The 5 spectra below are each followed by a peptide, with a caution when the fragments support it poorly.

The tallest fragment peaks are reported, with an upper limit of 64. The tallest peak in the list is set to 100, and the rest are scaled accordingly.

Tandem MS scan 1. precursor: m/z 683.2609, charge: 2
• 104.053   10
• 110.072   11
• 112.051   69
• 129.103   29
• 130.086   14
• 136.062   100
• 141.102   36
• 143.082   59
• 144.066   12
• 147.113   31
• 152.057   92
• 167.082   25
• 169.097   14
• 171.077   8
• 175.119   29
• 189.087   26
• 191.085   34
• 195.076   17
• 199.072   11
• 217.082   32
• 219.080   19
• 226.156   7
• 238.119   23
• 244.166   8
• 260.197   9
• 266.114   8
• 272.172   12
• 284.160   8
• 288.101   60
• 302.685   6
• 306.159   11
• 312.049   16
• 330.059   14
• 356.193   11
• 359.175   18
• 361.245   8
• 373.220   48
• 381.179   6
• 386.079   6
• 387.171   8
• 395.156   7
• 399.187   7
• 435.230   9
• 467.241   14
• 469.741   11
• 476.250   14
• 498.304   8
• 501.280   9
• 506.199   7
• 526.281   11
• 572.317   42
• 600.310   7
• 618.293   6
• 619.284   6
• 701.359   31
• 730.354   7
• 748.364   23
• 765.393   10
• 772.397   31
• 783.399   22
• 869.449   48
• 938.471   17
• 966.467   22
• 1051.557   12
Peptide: SMS[+79.9663]VSS[+79.9663]EHTIK
Posterior probability: 0.60
Other possibilities: SMS[+79.9663]VS[+79.9663]SEHTIK, 0.35
Localization is not certain.
Explained peaks under the best match:
• 104.053   10 immonium M
• 110.072   11 immonium H
• 112.051   69 unknown
• 129.103   29 y1-H2O
• 130.086   14 y1-NH3
• 136.062   100 unknown
• 141.102   36 unknown
• 143.082   59 unknown
• 144.066   12 unknown
• 147.113   31 y1
• 152.057   92 unknown
• 167.082   25 unknown
• 169.097   14 unknown
• 171.077   8 unknown
• 175.119   29 unknown
• 189.087   26 unknown
• 191.085   34 a2
• 195.076   17 unknown
• 199.072   11 unknown
• 217.082   32 unknown
• 219.080   19 b2
• 226.156   7 unknown
• 238.119   23 unknown
• 244.166   8 unknown
• 260.197   9 y2
• 266.114   8 unknown
• 272.172   12 unknown
• 284.160   8 unknown
• 288.101   60 b3-H3PO4
• 302.685   6 unknown
• 306.159   11 unknown
• 312.049   16 unknown
• 330.059   14 unknown
• 356.193   11 unknown
• 359.175   18 unknown
• 361.245   8 y3
• 373.220   48 unknown
• 381.179   6 unknown
• 386.079   6 b3
• 387.171   8 b4-H3PO4
• 395.156   7 unknown
• 399.187   7 unknown
• 435.230   9 unknown
• 467.241   14 unknown
• 469.741   11 unknown
• 476.250   14 unknown
• 498.304   8 y4
• 501.280   9 unknown
• 506.199   7 unknown
• 526.281   11 unknown
• 572.317   42 unknown
• 600.310   7 unknown
• 618.293   6 unknown
• 619.284   6 unknown
• 701.359   31 unknown
• 730.354   7 unknown
• 748.364   23 unknown
• 765.393   10 unknown
• 772.397   31 unknown
• 783.399   22 y7-H3PO4
• 869.449   48 unknown
• 938.471   17 unknown
• 966.467   22 unknown
• 1051.557   12 unknown

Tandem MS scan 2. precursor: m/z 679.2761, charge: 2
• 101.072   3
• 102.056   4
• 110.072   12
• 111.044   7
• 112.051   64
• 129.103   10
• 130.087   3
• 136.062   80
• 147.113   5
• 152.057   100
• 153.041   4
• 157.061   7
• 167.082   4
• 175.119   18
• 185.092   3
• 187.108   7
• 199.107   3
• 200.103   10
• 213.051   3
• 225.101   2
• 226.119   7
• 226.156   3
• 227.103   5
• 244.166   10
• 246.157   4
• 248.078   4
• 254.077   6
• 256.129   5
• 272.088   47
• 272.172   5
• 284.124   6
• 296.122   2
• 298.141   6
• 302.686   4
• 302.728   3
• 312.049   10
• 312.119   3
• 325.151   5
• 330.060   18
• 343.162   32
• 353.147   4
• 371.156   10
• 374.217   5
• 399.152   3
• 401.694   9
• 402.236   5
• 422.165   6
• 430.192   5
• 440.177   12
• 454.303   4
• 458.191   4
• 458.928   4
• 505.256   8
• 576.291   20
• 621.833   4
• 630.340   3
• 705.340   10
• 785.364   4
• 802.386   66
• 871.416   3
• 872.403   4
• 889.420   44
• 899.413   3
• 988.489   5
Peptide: SS[+79.9663]DVSPEAMQAR
Posterior probability: 0.70
Other possibilities: S[+79.9663]SDVSPEAMQAR, 0.30
Localization is not certain.
Explained peaks under the best match:
• 101.072   3 immonium Q
• 102.056   4 immonium E
• 110.072   12 unknown
• 111.044   7 unknown
• 112.051   64 unknown
• 129.103   10 unknown
• 130.087   3 unknown
• 136.062   80 unknown
• 147.113   5 unknown
• 152.057   100 unknown
• 153.041   4 unknown
• 157.061   7 b2-H3PO4
• 167.082   4 unknown
• 175.119   18 y1
• 185.092   3 unknown
• 187.108   7 unknown
• 199.107   3 unknown
• 200.103   10 unknown
• 213.051   3 unknown
• 225.101   2 unknown
• 226.119   7 unknown
• 226.156   3 unknown
• 227.103   5 unknown
• 244.166   10 unknown
• 246.157   4 y2
• 248.078   4 unknown
• 254.077   6 unknown
• 256.129   5 unknown
• 272.088   47 b3-H3PO4
• 272.172   5 unknown
• 284.124   6 unknown
• 296.122   2 unknown
• 298.141   6 PEA internal
• 302.686   4 unknown
• 302.728   3 unknown
• 312.049   10 unknown
• 312.119   3 unknown
• 325.151   5 unknown
• 330.060   18 unknown
• 343.162   32 unknown
• 353.147   4 unknown
• 371.156   10 b4-H3PO4
• 374.217   5 y3
• 399.152   3 unknown
• 401.694   9 y7(2+)
• 402.236   5 unknown
• 422.165   6 unknown
• 430.192   5 unknown
• 440.177   12 unknown
• 454.303   4 unknown
• 458.191   4 b5-H3PO4
• 458.928   4 unknown
• 505.256   8 y4
• 576.291   20 y5
• 621.833   4 unknown
• 630.340   3 unknown
• 705.340   10 y6
• 785.364   4 y7-NH3
• 802.386   66 y7
• 871.416   3 y8-H2O
• 872.403   4 y8-NH3
• 889.420   44 y8
• 899.413   3 unknown
• 988.489   5 y9

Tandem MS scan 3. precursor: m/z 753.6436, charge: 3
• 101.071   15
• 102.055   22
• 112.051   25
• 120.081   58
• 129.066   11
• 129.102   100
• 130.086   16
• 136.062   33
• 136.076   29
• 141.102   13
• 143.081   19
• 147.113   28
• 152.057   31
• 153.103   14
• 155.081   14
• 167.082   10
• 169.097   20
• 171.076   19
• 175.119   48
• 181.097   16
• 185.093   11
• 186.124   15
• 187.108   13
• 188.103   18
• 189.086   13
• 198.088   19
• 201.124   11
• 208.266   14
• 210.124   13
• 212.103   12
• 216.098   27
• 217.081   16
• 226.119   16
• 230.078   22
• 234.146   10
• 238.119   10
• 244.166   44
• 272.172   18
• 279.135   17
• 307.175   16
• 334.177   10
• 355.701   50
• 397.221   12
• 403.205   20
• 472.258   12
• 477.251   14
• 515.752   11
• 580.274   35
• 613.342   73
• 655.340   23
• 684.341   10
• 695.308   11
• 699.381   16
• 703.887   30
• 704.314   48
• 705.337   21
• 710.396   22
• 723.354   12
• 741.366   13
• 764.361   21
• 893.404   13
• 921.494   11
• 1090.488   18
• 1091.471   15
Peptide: NTTDQGMFVNDGS[+79.9663]AGPSTHSR
Posterior probability: 0.55
Explained peaks:
• 101.071   15 immonium Q
• 102.055   22 unknown
• 112.051   25 unknown
• 120.081   58 immonium F
• 129.066   11 unknown
• 129.102   100 unknown
• 130.086   16 unknown
• 136.062   33 unknown
• 136.076   29 unknown
• 141.102   13 unknown
• 143.081   19 unknown
• 147.113   28 unknown
• 152.057   31 unknown
• 153.103   14 unknown
• 155.081   14 unknown
• 167.082   10 unknown
• 169.097   20 unknown
• 171.076   19 unknown
• 175.119   48 y1
• 181.097   16 unknown
• 185.093   11 unknown
• 186.124   15 unknown
• 187.108   13 unknown
• 188.103   18 a2
• 189.086   13 unknown
• 198.088   19 b2-H2O
• 201.124   11 unknown
• 208.266   14 unknown
• 210.124   13 unknown
• 212.103   12 unknown
• 216.098   27 b2
• 217.081   16 unknown
• 226.119   16 unknown
• 230.078   22 unknown
• 234.146   10 unknown
• 238.119   10 unknown
• 244.166   44 unknown
• 272.172   18 unknown
• 279.135   17 unknown
• 307.175   16 unknown
• 334.177   10 unknown
• 355.701   50 unknown
• 397.221   12 unknown
• 403.205   20 unknown
• 472.258   12 unknown
• 477.251   14 unknown
• 515.752   11 unknown
• 580.274   35 unknown
• 613.342   73 unknown
• 655.340   23 unknown
• 684.341   10 y6
• 695.308   11 unknown
• 699.381   16 unknown
• 703.887   30 unknown
• 704.314   48 unknown
• 705.337   21 unknown
• 710.396   22 unknown
• 723.354   12 y7-H2O
• 741.366   13 y7
• 764.361   21 unknown
• 893.404   13 unknown
• 921.494   11 unknown
• 1090.488   18 unknown
• 1091.471   15 unknown

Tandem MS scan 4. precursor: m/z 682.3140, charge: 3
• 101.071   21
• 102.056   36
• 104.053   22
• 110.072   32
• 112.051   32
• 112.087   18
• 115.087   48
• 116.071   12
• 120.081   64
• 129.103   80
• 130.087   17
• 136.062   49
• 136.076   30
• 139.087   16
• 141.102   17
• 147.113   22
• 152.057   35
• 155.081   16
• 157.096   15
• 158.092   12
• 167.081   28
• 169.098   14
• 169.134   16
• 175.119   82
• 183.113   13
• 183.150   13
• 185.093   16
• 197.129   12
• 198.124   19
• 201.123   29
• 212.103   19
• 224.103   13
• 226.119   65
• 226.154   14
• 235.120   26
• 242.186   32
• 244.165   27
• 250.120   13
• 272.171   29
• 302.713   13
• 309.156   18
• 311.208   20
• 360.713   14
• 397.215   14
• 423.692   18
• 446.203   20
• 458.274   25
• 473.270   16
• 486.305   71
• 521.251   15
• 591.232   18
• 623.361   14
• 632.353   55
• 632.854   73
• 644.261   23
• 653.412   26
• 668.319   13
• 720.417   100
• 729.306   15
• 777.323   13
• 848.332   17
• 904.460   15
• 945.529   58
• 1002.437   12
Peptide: KIS[+79.9663]PSDS[+79.9663]PQPQPHPTLR
Posterior probability: 0.70
Other possibilities: KIS[+79.9663]PS[+79.9663]DSPQPQPHPTLR, 0.25
Localization is not certain.
Explained peaks under the best match:
• 101.071   21 immonium Q
• 102.056   36 unknown
• 104.053   22 unknown
• 110.072   32 immonium H
• 112.051   32 unknown
• 112.087   18 immonium R-NH3
• 115.087   48 unknown
• 116.071   12 unknown
• 120.081   64 unknown
• 129.103   80 unknown
• 130.087   17 unknown
• 136.062   49 unknown
• 136.076   30 unknown
• 139.087   16 unknown
• 141.102   17 unknown
• 147.113   22 unknown
• 152.057   35 unknown
• 155.081   16 unknown
• 157.096   15 unknown
• 158.092   12 y1-NH3
• 167.081   28 unknown
• 169.098   14 unknown
• 169.134   16 unknown
• 175.119   82 y1
• 183.113   13 unknown
• 183.150   13 unknown
• 185.093   16 unknown
• 197.129   12 unknown
• 198.124   19 unknown
• 201.123   29 unknown
• 212.103   19 unknown
• 224.103   13 unknown
• 226.119   65 unknown
• 226.154   14 unknown
• 235.120   26 unknown
• 242.186   32 b2
• 244.165   27 unknown
• 250.120   13 unknown
• 272.171   29 unknown
• 302.713   13 unknown
• 309.156   18 unknown
• 311.208   20 b3-H3PO4
• 360.713   14 y6(2+)
• 397.215   14 unknown
• 423.692   18 unknown
• 446.203   20 unknown
• 458.274   25 unknown
• 473.270   16 y8(2+)
• 486.305   71 y4
• 521.251   15 unknown
• 591.232   18 unknown
• 623.361   14 y5
• 632.353   55 unknown
• 632.854   73 unknown
• 644.261   23 unknown
• 653.412   26 unknown
• 668.319   13 unknown
• 720.417   100 y6
• 729.306   15 unknown
• 777.323   13 b7-H3PO4
• 848.332   17 unknown
• 904.460   15 unknown
• 945.529   58 y8
• 1002.437   12 b9-H3PO4

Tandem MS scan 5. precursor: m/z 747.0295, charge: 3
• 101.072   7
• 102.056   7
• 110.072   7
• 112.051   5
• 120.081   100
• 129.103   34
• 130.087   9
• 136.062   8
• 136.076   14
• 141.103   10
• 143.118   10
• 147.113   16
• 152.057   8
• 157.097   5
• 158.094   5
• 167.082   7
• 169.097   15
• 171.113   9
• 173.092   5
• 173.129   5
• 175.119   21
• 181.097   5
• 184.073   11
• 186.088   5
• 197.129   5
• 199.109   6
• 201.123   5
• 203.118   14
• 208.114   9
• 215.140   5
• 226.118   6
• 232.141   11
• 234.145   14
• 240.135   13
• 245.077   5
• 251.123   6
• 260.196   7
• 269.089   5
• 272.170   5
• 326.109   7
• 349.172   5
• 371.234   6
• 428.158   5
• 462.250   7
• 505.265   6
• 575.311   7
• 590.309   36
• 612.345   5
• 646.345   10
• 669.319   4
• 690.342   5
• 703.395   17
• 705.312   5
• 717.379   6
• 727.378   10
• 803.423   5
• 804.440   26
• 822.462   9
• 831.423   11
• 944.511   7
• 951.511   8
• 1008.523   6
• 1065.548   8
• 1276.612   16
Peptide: ARS[+79.9663]QSLTNDELLNAAGEELK
Posterior probability: 0.40
Other possibilities: ARSQS[+79.9663]LTNDELLNAAGEELK, 0.30; ARSQSLT[+79.9663]NDELLNAAGEELK, 0.15
Localization is not certain.
Explained peaks under the best match:
• 101.072   7 immonium Q
• 102.056   7 immonium E
• 110.072   7 unknown
• 112.051   5 unknown
• 120.081   100 unknown
• 129.103   34 y1-H2O
• 130.087   9 y1-NH3
• 136.062   8 unknown
• 136.076   14 unknown
• 141.103   10 unknown
• 143.118   10 unknown
• 147.113   16 y1
• 152.057   8 unknown
• 157.097   5 unknown
• 158.094   5 unknown
• 167.082   7 unknown
• 169.097   15 unknown
• 171.113   9 unknown
• 173.092   5 unknown
• 173.129   5 unknown
• 175.119   21 unknown
• 181.097   5 unknown
• 184.073   11 unknown
• 186.088   5 unknown
• 197.129   5 unknown
• 199.109   6 unknown
• 201.123   5 unknown
• 203.118   14 unknown
• 208.114   9 unknown
• 215.140   5 unknown
• 226.118   6 unknown
• 232.141   11 unknown
• 234.145   14 unknown
• 240.135   13 unknown
• 245.077   5 unknown
• 251.123   6 unknown
• 260.196   7 y2
• 269.089   5 unknown
• 272.170   5 unknown
• 326.109   7 unknown
• 349.172   5 unknown
• 371.234   6 y3-H2O
• 428.158   5 unknown
• 462.250   7 unknown
• 505.265   6 unknown
• 575.311   7 y5
• 590.309   36 unknown
• 612.345   5 unknown
• 646.345   10 y6
• 669.319   4 unknown
• 690.342   5 unknown
• 703.395   17 unknown
• 705.312   5 b6-H2O
• 717.379   6 y7
• 727.378   10 unknown
• 803.423   5 unknown
• 804.440   26 unknown
• 822.462   9 unknown
• 831.423   11 y8
• 944.511   7 y9
• 951.511   8 unknown
• 1008.523   6 unknown
• 1065.548   8 unknown
• 1276.612   16 unknown

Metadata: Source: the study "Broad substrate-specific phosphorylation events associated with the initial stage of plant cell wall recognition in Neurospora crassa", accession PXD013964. The sample was sourced from Neurospora crassa. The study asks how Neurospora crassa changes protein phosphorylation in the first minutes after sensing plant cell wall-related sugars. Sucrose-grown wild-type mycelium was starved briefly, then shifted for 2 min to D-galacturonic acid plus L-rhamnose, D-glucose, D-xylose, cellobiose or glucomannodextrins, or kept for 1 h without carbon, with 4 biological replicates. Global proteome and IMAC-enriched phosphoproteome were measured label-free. Sample conditions: strain: FGSC 2489; genotype: wild type; medium: Vogel's salts, pre-grown on 2% sucrose; treatment: cellobiose; dose: 0.5%; time: 2 minute; extract: IMAC phosphopeptide enrichment. Digestion enzyme: trypsin. Acquired on Q Exactive.